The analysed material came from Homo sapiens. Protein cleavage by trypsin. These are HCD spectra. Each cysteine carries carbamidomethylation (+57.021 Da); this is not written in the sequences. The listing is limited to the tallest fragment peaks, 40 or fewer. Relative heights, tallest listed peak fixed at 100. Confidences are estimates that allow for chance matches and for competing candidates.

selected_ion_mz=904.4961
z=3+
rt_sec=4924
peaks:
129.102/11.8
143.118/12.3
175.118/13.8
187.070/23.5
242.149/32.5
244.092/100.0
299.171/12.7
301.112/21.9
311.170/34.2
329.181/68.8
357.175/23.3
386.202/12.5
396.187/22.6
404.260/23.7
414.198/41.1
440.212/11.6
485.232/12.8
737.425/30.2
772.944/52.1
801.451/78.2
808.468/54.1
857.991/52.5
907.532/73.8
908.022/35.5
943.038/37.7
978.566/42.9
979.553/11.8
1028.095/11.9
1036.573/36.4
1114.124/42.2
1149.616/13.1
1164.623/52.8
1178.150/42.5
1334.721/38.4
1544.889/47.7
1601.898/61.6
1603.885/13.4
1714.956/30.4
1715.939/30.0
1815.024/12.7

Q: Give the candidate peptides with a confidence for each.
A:
- ADGLGAGDVAAVLGPLGLQEVASFVTKR	99%

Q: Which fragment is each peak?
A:
175.118: y1
187.070: b2
242.149: internal LQ
244.092: b3
299.171: internal GLQ
301.112: internal GAGD
329.181: a4
357.175: b4
386.202: a5
396.187: b5-H2O
404.260: y3
414.198: b5
485.232: b6
737.425: y6
772.944: y14++
801.451: y15++
808.468: y7
857.991: y16++
907.532: y8
943.038: y18++
978.566: y19++
1028.095: y20++
1036.573: y9
1114.124: y22++
1164.623: y10
1178.150: y24++
1334.721: y12
1544.889: y14
1601.898: y15
1714.956: y16

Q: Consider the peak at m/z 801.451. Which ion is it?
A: mz=801.451; ion=y15++; description=the last 15 residues (GPLGLQEVASFVTKR), charge 2+

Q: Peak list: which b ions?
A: b2, b3, b4, b5 and b6.

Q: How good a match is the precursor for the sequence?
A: The m/z should be 904.4957 in theory, so the error is +0.4 ppm.

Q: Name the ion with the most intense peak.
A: m/z 244.092 corresponds to b3, i.e. the first 3 residues (ADG), charge 1+.